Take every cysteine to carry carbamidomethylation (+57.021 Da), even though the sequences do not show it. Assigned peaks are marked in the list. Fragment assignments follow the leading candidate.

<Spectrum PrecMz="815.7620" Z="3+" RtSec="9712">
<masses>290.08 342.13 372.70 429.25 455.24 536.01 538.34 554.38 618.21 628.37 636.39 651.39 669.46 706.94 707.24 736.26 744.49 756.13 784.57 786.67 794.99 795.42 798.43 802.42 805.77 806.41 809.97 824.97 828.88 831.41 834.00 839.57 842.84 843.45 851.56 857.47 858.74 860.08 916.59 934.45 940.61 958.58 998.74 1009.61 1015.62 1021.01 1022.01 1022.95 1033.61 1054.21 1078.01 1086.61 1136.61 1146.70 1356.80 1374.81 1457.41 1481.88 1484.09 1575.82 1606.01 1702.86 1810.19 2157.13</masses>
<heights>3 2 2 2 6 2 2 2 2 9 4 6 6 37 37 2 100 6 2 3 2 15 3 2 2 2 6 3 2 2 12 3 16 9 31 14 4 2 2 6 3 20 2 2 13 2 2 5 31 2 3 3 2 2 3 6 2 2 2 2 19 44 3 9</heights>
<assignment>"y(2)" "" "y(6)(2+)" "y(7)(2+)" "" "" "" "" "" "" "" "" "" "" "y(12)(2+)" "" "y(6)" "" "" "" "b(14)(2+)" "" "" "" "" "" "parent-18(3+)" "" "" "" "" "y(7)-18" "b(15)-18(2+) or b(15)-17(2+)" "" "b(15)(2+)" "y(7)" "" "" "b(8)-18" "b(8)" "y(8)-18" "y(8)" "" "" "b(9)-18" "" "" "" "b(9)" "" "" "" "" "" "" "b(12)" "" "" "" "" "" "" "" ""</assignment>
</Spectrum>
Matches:
- EYIDKGDLVPDEITIPMILDR (90%)
Elemental formula: C109H177N25O36S | Theoretical neutral mass: 2444.2509 Da | Precursor error: +5.4 ppm | Matched intensity: 53% | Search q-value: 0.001 | Species: Desulfonema magnum | Measured neutral mass: 2444.264 Da | Order taken from the database: E1-L8, P10-E12, P16-L19, D20-R21

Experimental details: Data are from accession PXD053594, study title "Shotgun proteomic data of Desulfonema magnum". Taxonomy: Desulfonema magnum str. Montpellier. Experimental condition: material: cells; medium: propionate; extract: whole-cell lysate, in-solution tryptic digest (shotgun). Digestion protease: trypsin. The experiment used Bruker Daltonics amaZon series as its mass spectrometer. Low-resolution MS/MS; allow 0.5 m/z on fragment masses.